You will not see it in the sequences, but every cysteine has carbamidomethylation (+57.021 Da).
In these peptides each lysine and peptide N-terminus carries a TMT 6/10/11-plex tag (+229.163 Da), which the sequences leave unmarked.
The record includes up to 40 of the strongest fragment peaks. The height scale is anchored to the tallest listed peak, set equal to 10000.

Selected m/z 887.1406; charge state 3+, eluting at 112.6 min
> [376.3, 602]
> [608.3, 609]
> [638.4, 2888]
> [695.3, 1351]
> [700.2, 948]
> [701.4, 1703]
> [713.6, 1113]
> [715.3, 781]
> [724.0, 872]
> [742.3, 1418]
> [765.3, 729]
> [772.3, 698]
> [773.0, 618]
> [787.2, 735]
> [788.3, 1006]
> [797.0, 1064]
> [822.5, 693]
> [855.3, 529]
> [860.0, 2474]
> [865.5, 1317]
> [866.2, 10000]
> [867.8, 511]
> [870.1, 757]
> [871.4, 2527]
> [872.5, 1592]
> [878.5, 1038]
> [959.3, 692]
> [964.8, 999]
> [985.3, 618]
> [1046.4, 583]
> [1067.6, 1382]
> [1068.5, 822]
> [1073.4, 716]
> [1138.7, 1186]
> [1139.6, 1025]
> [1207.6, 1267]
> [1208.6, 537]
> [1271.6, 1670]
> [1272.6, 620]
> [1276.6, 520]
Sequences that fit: {"VLCLGVPVAHLGM[+15.9949]SNEEMTK": "likely", "VLCLGVPVAHLGMSNEEM[+15.9949]TK": "long shot"}
Measured neutral mass: 2658.400 Da
Matched peaks (top candidate): 376.3: y1 | 608.3: y3 | 638.4: b10^2 | 695.3: b11^2 | 715.3: b4 | 772.3: b5 | 797.0: y12^2 or b13^2 | 866.2: y5 | 871.4: b6 | 872.5: b6 13C | 1067.6: b8 or y7 | 1138.7: b9 | 1139.6: b9 13C | 1271.6: y9 | 1272.6: y9 13C

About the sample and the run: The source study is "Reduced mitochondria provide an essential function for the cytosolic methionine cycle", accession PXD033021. Biological source: Paratrimastix pyriformis. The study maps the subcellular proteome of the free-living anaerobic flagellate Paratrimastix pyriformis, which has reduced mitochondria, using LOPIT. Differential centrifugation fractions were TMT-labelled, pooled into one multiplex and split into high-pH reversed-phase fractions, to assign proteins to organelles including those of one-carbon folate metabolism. Sample details: material: cells; tmt channels: differential centrifugation subcellular fractions (LOPIT). Digestion of the proteins employed trypsin. Note that the data were acquired on Orbitrap Fusion with CID fragmentation. MS2 resolution: low (0.5 m/z tolerance).